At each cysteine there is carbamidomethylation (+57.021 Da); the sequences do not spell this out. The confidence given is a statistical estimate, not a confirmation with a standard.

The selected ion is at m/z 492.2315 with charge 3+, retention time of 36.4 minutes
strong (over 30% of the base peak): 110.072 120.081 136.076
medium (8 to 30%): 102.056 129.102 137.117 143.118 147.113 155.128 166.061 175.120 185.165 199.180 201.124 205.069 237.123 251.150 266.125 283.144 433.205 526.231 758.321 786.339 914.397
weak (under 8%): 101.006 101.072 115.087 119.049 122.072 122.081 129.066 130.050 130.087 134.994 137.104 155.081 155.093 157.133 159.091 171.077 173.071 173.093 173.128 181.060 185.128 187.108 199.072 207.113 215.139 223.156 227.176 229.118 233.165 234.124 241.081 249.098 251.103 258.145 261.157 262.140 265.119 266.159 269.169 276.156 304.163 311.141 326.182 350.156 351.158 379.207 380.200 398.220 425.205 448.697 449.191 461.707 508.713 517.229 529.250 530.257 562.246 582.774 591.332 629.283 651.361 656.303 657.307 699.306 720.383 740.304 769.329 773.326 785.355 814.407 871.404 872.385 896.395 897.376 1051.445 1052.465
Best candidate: YFLHQSHEERE, probability 0.99
Elemental formula: C65H91N19O21
Calculated mass: 1473.6637 Da
Share of listed intensity explained: 54%
Bond coverage: 9 of 10
Source protein: Ferritin heavy chain (FTH1, P02794)
Neutral mass: 1473.673 Da
Order taken from the database: R10-E11
Identified fragments: y2 (304.163) | y3 (433.205) | y4 (562.246) | y5 (699.306) | y5²⁺ (350.156) | y6 (786.339) | y7 (914.397) | y8 (1051.445) | y8²⁺ (526.231) | y8³⁺ (351.158) | y9²⁺ (582.774) | y10²⁺ (656.303) | b2 (311.141) | y1-H2O (130.050) | y7-NH3 (897.376) | y7-H2O²⁺ (448.697) | y7-NH3²⁺ (449.191) | y8-H2O²⁺ (517.229) | a2 (283.144) | internal LH-CO (223.156) | internal FL-CO (233.165) | internal LH (251.150) | internal FL (261.157) | internal HQ (266.125) | internal LHQ (379.207) | internal FLH (398.220) | immonium Q (101.072) | immonium E (102.056) | immonium H (110.072) | immonium F (120.081) | immonium Y (136.076)

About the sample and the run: Sampled organism(s): Homo sapiens. Recorded for this sample: material: breast tumour tissue (FFPE) spiked with super-SILAC mix. Acquired with HCD fragmentation.